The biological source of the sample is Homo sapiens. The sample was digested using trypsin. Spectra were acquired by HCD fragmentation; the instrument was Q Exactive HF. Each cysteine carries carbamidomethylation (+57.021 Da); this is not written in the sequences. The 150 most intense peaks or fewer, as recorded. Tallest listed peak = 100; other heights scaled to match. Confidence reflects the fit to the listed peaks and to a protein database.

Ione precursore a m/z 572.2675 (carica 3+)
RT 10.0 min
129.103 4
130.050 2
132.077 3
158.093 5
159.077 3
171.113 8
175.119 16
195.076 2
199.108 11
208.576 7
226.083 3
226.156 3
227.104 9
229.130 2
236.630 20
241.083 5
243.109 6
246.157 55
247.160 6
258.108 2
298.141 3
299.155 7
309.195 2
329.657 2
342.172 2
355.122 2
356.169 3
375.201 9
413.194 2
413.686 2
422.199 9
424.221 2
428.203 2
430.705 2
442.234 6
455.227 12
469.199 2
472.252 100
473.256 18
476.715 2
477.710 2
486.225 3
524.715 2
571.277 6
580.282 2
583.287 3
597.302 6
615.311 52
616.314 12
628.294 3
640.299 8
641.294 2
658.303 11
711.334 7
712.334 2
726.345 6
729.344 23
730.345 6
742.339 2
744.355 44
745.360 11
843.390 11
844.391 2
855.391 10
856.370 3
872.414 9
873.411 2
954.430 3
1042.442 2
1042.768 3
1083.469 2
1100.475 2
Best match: TPKDESANQEE(me)PEAR
Confidence in the match: 0.90
Chemical formula: C69H111N21O30
Explained intensity: 89%
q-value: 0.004
Taxon: Homo sapiens
Annotation:
158.093,y1-NH3
159.077,int. SA
171.113,a2
175.119,y1
199.108,b2
226.156,int. PK
227.104,int. PE
229.130,y2-NH3
236.630,y4 2+
243.109,int. NQ
246.157,y2
247.160,y2 iso1
258.108,int. QE
298.141,int. PEA
299.155,y5-H2O 2+
309.195,b3-H2O
329.657,b6 2+
356.169,b7-H2O 2+
375.201,y3
413.194,b8-H2O 2+
413.686,b8-NH3 2+
422.199,b8 2+
424.221,b4-H2O
442.234,b4
455.227,y4-NH3
472.252,y4
473.256,y4 iso1
477.710,b9-NH3 2+
486.225,b9 2+
597.302,y5-H2O
615.311,y5
616.314,y5 iso1
628.294,int. PKDESA
640.299,b6-H2O
658.303,b6
711.334,b7-H2O
712.334,b7-H2O iso1
726.345,y6-H2O
729.344,b7
730.345,b7 iso1
744.355,y6
745.360,y6 iso1
843.390,b8
844.391,b8 iso1
855.391,y7-NH3
872.414,y7
873.411,y7 iso1
1083.469,b10-NH3